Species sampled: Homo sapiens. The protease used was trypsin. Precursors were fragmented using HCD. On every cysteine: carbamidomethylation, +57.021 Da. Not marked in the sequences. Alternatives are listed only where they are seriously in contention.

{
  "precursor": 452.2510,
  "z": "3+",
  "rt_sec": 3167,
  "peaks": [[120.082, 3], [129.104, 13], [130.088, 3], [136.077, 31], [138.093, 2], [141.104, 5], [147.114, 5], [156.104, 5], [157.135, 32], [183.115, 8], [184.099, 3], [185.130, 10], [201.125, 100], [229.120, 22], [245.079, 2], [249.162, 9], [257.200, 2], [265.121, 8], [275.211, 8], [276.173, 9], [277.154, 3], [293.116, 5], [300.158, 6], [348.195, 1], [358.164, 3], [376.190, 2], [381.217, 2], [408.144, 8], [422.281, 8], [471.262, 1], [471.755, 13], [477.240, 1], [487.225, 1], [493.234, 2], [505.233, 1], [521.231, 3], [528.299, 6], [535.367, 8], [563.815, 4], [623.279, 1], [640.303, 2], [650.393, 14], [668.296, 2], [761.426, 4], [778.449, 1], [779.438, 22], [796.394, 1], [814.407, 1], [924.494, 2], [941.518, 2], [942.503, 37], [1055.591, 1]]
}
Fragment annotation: 147.114 (y1); 275.211 (y2); 422.281 (y3); 535.367 (y4); 650.393 (y5); 779.438 (y6); 942.503 (y7); 471.755 (y7++); 1055.591 (y8); 528.299 (y8++); 563.815 (y9++); 229.120 (b2); 300.158 (b3); 129.104 (y1-H2O); 130.088 (y1-NH3); 257.200 (y2-H2O); 761.426 (y6-H2O); 381.217 (y6-H2O++); 924.494 (y7-H2O); 201.125 (a2); 157.135 (internal-LA-CO); 185.130 (internal-LA); 245.079 (internal-EN(+0.98)); 265.121 (internal-YE-CO); 276.173 (internal-FK); 293.116 (internal-YE); 348.195 (internal-ALY); 358.164 (internal-EN(+0.98)L); 376.190 (internal-N(+0.98)LF); 408.144 (internal-YEN(+0.98)); 477.240 (internal-ALYE); 505.233 (internal-EN(+0.98)LF); 521.231 (internal-LYEN(+0.98)); 120.082 (immonium F); 136.077 (immonium Y)
Putative IDs:
- DLALYEN(+0.98)LFKK: 0.99
Mods: deamidation on N7
Chemical formula: C64H99N13O19
Mass error: +9.7 ppm
Backbone bonds with an ion: 9 of 10
Protein's organism: Homo sapiens
Neutral mass: 1353.731 Da
Order not shown by the fragments: D1-L2